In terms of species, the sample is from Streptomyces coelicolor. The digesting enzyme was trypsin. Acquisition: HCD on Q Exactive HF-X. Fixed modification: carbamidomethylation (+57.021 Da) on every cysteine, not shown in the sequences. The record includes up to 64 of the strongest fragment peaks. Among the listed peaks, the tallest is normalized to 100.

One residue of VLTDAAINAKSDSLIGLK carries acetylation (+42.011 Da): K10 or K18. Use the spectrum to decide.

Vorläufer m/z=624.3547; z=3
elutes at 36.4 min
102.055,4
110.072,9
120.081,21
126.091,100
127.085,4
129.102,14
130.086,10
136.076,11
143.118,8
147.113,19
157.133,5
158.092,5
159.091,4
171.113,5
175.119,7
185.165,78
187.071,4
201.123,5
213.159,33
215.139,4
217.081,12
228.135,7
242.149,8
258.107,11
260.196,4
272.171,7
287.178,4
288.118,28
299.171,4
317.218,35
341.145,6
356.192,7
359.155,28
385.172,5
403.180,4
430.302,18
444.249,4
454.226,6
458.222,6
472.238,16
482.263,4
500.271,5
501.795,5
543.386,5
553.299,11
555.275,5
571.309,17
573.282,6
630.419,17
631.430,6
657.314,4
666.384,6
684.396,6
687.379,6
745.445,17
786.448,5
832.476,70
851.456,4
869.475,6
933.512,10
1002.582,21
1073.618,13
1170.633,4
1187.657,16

Compatible with y1 at 147.113, y3 at 317.218 and y8 at 832.476: K10. Not compatible: K18. It is on K10, making the peptide VLTDAAINAK[+42.0106]SDSLIGLK.

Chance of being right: 0.99
What each peak is: 147.113 is y1; 260.196 is y2; 317.218 is y3; 430.302 is y4; 543.386 is y5; 630.419 is y6; 745.445 is y7; 832.476 is y8; 1002.582 is y9; 501.795 is y9(2+); 1073.618 is y10; 1187.657 is y11; 213.159 is b2; 500.271 is b5; 571.309 is b6; 684.396 is b7; 869.475 is b9; 129.102 is y1-H2O; 130.086 is y1-NH3; 1170.633 is y11-NH3; 482.263 is b5-H2O; 553.299 is b6-H2O; 666.384 is b7-H2O; 851.456 is b9-H2O; 185.165 is a2; 171.113 is internal IG; 187.071 is internal DA; 201.123 is internal SL; 215.139 is internal LT; 217.081 is internal TD; 228.135 is internal IN; 242.149 is internal AK[+42.0106]; 258.107 is internal DAA; 288.118 is internal TDA; 299.171 is internal AIN; 356.192 is internal NAK[+42.0106]; 359.155 is internal TDAA; 403.180 is internal SDSL; 126.091 is imm K(ac)-NH3; 143.118 is imm K(ac)